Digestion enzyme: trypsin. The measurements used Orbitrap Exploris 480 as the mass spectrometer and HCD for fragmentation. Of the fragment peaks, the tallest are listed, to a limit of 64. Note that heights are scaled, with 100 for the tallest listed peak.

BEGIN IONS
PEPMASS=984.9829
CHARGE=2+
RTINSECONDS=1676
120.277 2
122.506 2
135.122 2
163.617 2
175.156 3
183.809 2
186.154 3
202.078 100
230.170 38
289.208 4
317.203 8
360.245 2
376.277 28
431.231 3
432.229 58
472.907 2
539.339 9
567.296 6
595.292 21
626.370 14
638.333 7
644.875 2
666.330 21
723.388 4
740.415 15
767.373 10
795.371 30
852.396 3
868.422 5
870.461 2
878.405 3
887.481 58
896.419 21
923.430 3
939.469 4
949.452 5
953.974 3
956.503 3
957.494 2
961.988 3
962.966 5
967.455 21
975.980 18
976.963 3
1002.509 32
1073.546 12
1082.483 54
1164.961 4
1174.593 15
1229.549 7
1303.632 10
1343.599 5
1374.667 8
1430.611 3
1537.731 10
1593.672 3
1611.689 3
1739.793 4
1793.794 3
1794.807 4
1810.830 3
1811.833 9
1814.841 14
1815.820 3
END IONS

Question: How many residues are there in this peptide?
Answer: Its length is 13 residues.

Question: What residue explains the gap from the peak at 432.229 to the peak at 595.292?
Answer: Observed 163.063, residue mass 163.063, matched to tyrosine (Y).

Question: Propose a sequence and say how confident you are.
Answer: {"[TMT6plex]-SDYAETAN[Deamidated]FNSYK[TMT6plex]": "almost certain, 99%"}

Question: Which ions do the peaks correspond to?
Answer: 432.229 -> b2 | 887.481 -> y5 | 1082.483 -> b8 | 230.170 -> intact tag | 1002.509 -> y6 | 795.371 -> b5 | 376.277 -> y1 | 666.330 -> b4 | 896.419 -> b6 | 967.455 -> b7 | 595.292 -> b3 | 975.980 -> precursor-H2O²⁺ | 1174.593 -> y8 | 740.415 -> y4 | 626.370 -> y3 | 1073.546 -> y7 | 1303.632 -> y9 | 1537.731 -> y11 | 767.373 -> a5 | 539.339 -> y2 | 317.203 -> b1 | 1374.667 -> y10 | 1229.549 -> b9 | 638.333 -> a4 | 567.296 -> a3 | 949.452 -> b7-H2O | 868.422 -> a6 | 1343.599 -> b10 | 289.208 -> a1 | 723.388 -> y4-NH3 | 878.405 -> b6-H2O | 870.461 -> y5-NH3

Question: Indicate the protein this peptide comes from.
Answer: DUF4136 domain-containing protein (EG352_09660, A0A1Z3W945, Chryseobacterium indologenes), residues 26 to 38; number of other genes with the same peptide: 1.

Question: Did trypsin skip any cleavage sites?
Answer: Zero missed sites.